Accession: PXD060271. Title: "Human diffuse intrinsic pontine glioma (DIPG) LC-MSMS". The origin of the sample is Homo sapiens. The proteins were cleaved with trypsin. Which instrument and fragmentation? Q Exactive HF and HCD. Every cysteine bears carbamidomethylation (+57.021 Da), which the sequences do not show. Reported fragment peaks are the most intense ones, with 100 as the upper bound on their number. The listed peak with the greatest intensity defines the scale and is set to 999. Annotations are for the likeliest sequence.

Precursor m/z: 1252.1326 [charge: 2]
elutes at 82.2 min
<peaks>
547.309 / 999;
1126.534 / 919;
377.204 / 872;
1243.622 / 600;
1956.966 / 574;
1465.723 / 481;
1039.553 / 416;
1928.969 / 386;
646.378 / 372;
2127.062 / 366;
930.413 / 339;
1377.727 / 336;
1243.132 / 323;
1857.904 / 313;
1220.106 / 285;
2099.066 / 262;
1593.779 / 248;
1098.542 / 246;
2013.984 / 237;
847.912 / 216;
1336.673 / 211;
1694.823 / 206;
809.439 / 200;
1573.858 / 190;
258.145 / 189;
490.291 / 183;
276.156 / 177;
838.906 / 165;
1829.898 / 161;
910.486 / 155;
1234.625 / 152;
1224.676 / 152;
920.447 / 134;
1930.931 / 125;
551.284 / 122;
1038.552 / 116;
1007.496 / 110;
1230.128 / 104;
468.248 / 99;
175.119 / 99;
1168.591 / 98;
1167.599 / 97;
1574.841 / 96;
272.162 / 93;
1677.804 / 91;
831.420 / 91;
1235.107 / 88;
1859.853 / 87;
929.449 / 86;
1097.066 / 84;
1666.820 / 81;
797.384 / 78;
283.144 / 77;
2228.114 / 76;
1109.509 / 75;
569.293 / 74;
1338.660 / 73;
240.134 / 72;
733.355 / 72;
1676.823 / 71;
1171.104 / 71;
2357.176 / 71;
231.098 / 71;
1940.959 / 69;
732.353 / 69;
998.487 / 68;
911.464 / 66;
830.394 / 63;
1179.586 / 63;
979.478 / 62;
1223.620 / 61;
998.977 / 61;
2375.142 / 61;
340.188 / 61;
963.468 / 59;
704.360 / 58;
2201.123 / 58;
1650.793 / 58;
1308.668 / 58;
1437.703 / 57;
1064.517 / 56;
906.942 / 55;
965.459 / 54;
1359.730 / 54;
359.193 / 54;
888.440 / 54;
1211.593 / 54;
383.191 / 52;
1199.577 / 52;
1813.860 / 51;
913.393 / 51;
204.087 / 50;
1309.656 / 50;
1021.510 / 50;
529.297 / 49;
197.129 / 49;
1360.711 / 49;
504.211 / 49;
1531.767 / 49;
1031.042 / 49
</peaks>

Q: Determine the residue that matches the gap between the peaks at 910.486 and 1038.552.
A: Gap of 128.066 observed, consistent with residue mass 128.059 for glutamine (Q).

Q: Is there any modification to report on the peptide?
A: The answer is no.

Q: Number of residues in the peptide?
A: 21 residues.

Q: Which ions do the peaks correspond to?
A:
y2: 276.156
y3: 377.204
y4: 490.291
y5: 547.309
y6: 646.378
y7: 809.439
y8: 910.486
y9: 1038.552
y10: 1167.599
y12: 1377.727
y14: 1573.858
y18^2+: 1039.553
y19^2+: 1097.066
b7: 930.413
b9: 1126.534
b11: 1336.673
b12: 1465.723
b12^2+: 733.355
b13: 1593.779
b13^2+: 797.384
b14: 1694.823
b14^2+: 847.912
b15: 1857.904
b15^2+: 929.449
b16: 1956.966
b17: 2013.984
b17^2+: 1007.496
b18: 2127.062
b19: 2228.114
b20: 2357.176
y2-H2O: 258.145
y3-H2O: 359.193
y5-H2O: 529.297
y9-NH3: 1021.510
y12-H2O: 1359.730
y12-NH3: 1360.711
y18-NH3^2+: 1031.042
b7-NH3: 913.393
b9-NH3: 1109.509
b14-H2O: 1676.823
b14-NH3: 1677.804
b14-H2O^2+: 838.906
b15-H2O^2+: 920.447
b17-H2O^2+: 998.487
b17-NH3^2+: 998.977
a2: 283.144
a9: 1098.542
a14: 1666.820
a15: 1829.898
a16: 1928.969
a18: 2099.066
parent-H2O^2+: 1243.132
parent-NH3^2+: 1243.622
PV internal: 197.129
TE internal: 231.098
GIT internal: 272.162
PLE internal: 340.188
PLEQ internal: 468.248
PLEQT internal: 569.293

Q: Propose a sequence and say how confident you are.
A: YFDNSFRPVPLEQTYVGITEK
ID confidence: 0.99
Alternative assignments: none found